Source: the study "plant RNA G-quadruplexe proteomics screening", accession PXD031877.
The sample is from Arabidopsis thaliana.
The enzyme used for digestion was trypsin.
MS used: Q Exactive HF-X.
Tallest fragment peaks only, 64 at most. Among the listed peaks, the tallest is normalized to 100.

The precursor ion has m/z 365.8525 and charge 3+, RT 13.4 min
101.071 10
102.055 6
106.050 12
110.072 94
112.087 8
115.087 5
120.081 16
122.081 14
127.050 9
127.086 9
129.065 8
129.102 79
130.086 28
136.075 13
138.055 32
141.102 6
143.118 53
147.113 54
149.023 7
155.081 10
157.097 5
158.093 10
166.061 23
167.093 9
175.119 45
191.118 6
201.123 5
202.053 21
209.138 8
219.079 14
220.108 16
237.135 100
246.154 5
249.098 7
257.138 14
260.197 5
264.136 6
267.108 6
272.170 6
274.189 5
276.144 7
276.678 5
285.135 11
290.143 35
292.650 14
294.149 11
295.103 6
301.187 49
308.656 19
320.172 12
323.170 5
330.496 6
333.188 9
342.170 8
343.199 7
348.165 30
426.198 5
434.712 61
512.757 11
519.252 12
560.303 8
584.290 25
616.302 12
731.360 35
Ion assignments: a2 = 101.071, imm(H) = 110.072, imm(R-NH3) = 112.087, imm(F) = 120.081, b2 = 129.065, y1-NH3 = 158.093, y1 = 175.119, y4^2+ = 264.136, b6-H2O^2+ = 276.144, y7^3+ = 290.143, y5^2+ = 292.650, y8^3+ = 323.170, y3 = 333.188, y7-NH3^2+ = 426.198, y7^2+ = 434.712, y9^2+ = 512.757, y5 = 584.290, y6 = 731.360
First choice: AGVHFGH(cam)GTR - moderate
Neutral mass: 1094.536 Da